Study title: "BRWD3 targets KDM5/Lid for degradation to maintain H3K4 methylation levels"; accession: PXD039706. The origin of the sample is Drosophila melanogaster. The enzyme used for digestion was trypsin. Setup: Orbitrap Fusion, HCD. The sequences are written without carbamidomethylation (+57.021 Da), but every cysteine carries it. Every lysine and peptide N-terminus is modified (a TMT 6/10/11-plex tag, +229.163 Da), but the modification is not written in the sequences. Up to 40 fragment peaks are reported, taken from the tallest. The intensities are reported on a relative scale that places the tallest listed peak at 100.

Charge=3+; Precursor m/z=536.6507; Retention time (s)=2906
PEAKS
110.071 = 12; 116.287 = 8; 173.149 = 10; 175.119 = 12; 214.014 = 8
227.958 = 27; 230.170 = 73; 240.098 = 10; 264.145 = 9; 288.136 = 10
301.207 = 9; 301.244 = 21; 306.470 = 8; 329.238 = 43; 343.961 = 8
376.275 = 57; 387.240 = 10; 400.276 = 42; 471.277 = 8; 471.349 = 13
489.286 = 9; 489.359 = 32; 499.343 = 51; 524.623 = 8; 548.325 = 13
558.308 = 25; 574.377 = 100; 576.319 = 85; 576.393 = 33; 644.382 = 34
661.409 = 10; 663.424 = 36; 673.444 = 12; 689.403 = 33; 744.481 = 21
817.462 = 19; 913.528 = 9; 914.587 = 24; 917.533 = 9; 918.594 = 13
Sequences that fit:
1. ATSSLQQSSLK: 99%
Matched intensity: 48%; Taxon: Drosophila melanogaster; Neutral mass: 1606.930 Da; Residues the ladder does not order: T2-S3
Identified fragments: 230.17 = tag ion, 301.21 = b1, 376.28 = y1, 387.24 = y5-H2O 2+, 471.28 = b3-H2O, 471.35 = y2-H2O, 489.29 = b3, 489.36 = y2, 548.33 = a4, 558.31 = b4-H2O, 576.32 = b4, 576.39 = y3, 661.41 = a5, 663.42 = y4, 689.40 = b5, 817.46 = b6